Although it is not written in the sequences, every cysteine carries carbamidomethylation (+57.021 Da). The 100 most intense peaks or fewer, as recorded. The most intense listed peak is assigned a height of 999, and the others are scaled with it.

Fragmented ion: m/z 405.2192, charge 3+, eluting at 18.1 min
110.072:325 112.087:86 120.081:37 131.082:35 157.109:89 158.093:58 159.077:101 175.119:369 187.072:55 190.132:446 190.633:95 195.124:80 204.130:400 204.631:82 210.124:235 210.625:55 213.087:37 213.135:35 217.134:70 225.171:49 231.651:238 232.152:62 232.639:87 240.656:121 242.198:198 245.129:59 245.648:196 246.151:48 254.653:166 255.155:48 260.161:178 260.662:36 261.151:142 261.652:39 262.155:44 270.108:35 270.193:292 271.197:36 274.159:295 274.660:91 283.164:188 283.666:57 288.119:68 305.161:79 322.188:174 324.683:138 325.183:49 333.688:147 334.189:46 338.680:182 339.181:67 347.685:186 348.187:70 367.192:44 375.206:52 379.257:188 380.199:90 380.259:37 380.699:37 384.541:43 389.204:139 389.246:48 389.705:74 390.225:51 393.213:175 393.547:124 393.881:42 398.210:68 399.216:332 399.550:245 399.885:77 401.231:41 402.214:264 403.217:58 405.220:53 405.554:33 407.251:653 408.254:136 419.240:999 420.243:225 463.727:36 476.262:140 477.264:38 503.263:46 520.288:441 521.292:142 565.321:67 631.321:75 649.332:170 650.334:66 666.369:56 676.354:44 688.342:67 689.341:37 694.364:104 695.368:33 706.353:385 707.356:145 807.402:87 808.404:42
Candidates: {"RIHTGETPFR": "firm"}
Mods: none; Chemical formula: C53H84N18O15; Calculated monoisotopic mass: 1212.6364 Da; Precursor error: -0.5 ppm; Explained intensity: 79%; Stretches of unproven order: R1-I2
Peak labels: 110.072 = imm H | 112.087 = imm R-NH3 | 120.081 = imm F | 131.082 = TG-CO internal | 157.109 = y1-H2O | 158.093 = y1-NH3 | 159.077 = TG internal | 175.119 = y1 | 187.072 = GE internal | 195.124 = b3-H2O 2+ | 204.130 = b3 2+ | 204.631 = b3 2+ isotope | 210.124 = y3 2+ | 210.625 = y3 2+ isotope | 217.134 = PF-CO internal | 242.198 = a2 | 245.129 = PF internal | 245.648 = b4-H2O 2+ | 246.151 = b4-H2O 2+ isotope | 254.653 = b4 2+ | 255.155 = b4 2+ isotope | 270.108 = TGE-H2O internal | 270.193 = b2 | 271.197 = b2 isotope | 274.159 = b5-H2O 2+ | 274.660 = b5-H2O 2+ isotope | 283.164 = b5 2+ | 283.666 = b5 2+ isotope | 288.119 = TGE internal | 305.161 = y2-NH3 | 322.188 = y2 | 338.680 = b6-H2O 2+ | 339.181 = b6-H2O 2+ isotope | 347.685 = b6 2+ | 348.187 = b6 2+ isotope | 379.257 = a3 | 380.259 = a3 isotope | 389.204 = b7-H2O 2+ | 389.246 = b3-H2O | 389.705 = b7-H2O 2+ isotope | 390.225 = b3-NH3 | 398.210 = b7 2+ | 399.216 = precursor-H2O 3+ | 399.550 = precursor-H2O 3+ isotope | 399.885 = precursor-H2O 3+ 2nd isotope | 401.231 = y3-H2O | 402.214 = y3-NH3 | 403.217 = y3-NH3 isotope | 405.220 = precursor 3+ | 405.554 = precursor 3+ isotope | 407.251 = b3 | 408.254 = b3 isotope | 419.240 = y3 | 420.243 = y3 isotope | 463.727 = y8-H2O 2+ | 503.263 = y4-NH3 | 520.288 = y4 | 521.292 = y4 isotope | 565.321 = b5 | 631.321 = y5-H2O | 649.332 = y5 | 650.334 = y5 isotope | 666.369 = a6 | 676.354 = b6-H2O | 688.342 = y6-H2O | 689.341 = y6-H2O isotope | 694.364 = b6 | 695.368 = b6 isotope | 706.353 = y6 | 707.356 = y6 isotope | 807.402 = y7 | 808.404 = y7 isotope

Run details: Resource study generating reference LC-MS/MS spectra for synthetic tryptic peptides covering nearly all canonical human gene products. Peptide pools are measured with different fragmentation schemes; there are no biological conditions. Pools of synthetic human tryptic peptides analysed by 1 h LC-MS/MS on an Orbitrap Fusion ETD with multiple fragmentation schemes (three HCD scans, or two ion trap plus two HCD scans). Sample details: run type: standard. Spectra were acquired by HCD fragmentation. No biological sample was used; the peptides were synthesised.